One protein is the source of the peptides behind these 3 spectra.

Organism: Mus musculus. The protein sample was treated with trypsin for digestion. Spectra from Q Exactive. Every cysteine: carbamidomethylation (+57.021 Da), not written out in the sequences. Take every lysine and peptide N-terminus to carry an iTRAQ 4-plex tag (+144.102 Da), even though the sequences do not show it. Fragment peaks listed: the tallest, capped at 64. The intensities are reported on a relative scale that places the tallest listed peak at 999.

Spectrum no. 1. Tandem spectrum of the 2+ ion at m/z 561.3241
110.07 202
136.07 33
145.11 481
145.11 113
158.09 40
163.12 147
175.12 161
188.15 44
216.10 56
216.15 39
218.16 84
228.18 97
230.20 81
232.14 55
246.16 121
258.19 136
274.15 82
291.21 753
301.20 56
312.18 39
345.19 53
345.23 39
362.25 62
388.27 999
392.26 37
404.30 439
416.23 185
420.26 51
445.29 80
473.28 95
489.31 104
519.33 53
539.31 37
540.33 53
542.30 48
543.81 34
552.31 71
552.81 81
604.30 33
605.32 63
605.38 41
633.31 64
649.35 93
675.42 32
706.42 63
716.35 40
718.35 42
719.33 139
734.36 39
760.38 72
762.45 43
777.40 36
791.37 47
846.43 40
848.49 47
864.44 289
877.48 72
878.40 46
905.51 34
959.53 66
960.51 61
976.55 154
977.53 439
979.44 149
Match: EAATSNLK
Reliability: very high
Other candidates: none in contention
Assignments: [(291.21, "y1"), (145.11, "whole tag"), (404.30, "y2"), (416.23, "b3"), (246.16, "a1"), (274.15, "b1"), (552.81, "prec-NH3++"), (552.31, "prec-H2O++"), (706.42, "y5"), (345.19, "b2"), (848.49, "y7"), (718.35, "b6"), (605.38, "y4"), (604.30, "b5")]

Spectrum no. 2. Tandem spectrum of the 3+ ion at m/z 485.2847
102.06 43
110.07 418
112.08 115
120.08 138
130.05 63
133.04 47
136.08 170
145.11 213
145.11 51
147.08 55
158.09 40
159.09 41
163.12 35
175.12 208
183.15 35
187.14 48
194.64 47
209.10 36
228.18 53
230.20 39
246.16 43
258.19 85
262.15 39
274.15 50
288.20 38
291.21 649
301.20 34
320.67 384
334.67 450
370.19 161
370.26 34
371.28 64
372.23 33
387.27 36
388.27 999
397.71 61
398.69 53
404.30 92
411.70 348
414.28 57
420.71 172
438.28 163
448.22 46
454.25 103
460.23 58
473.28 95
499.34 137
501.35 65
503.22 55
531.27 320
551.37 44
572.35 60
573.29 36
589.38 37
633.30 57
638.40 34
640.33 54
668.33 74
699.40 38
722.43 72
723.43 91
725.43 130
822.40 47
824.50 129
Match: EWAHATIIPK
Reliability: very high
Other candidates: none in contention
Assignments: [(388.27, "y2"), (291.21, "y1"), (334.67, "b4++"), (110.07, "immonium H"), (411.70, "b6-H2O++"), (531.27, "b3"), (145.11, "whole tag"), (420.71, "b6++"), (370.19, "b5++"), (668.33, "b4"), (501.35, "y3"), (460.23, "b2"), (640.33, "a4"), (274.15, "b1"), (194.64, "y2++"), (822.40, "b6-H2O"), (246.16, "a1"), (102.06, "immonium E"), (159.09, "immonium W"), (209.10, "internal AH"), (370.26, "y2-H2O")]

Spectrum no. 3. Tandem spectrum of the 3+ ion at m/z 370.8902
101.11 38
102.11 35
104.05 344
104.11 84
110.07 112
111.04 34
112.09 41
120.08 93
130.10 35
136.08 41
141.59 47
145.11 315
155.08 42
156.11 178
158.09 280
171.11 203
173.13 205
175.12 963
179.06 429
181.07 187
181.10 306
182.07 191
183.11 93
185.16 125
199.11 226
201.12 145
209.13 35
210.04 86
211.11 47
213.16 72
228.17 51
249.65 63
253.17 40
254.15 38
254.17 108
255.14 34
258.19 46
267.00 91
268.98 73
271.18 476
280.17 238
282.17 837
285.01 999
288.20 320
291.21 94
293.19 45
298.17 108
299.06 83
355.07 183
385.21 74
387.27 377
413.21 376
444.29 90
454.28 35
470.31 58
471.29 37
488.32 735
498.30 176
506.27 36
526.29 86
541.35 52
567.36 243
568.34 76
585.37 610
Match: HMLPTVLR
Reliability: very high
Other candidates: none in contention
Assignments: [(175.12, "y1"), (282.17, "b1"), (488.32, "y4"), (585.37, "y5"), (271.18, "y2-NH3"), (387.27, "y3"), (413.21, "b2"), (104.05, "immonium M"), (288.20, "y2"), (145.11, "whole tag"), (181.10, "internal PT-H2O"), (158.09, "y1-NH3"), (567.36, "y5-H2O"), (280.17, "internal PTV-H2O"), (199.11, "internal PT"), (173.13, "internal TV-CO"), (171.11, "internal PT-CO"), (498.30, "a3"), (201.12, "internal TV"), (185.16, "internal VL-CO"), (110.07, "immonium H"), (254.17, "a1"), (298.17, "internal PTV"), (183.11, "internal TV-H2O"), (526.29, "b3"), (568.34, "y5-NH3"), (385.21, "a2"), (213.16, "internal VL"), (470.31, "y4-H2O"), (141.59, "b1++"), (293.19, "y5++"), (112.09, "immonium R-NH3"), (471.29, "y4-NH3")]

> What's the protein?
Serine/threonine-protein phosphatase 2A 65 kDa regulatory subunit A alpha isoform (Ppp2r1a, Q76MZ3).

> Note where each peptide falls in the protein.
EAATSNLK (460-467), EWAHATIIPK (476-485), HMLPTVLR (520-527).

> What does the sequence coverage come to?
The covered part amounts to 26 of 589 residues (4%).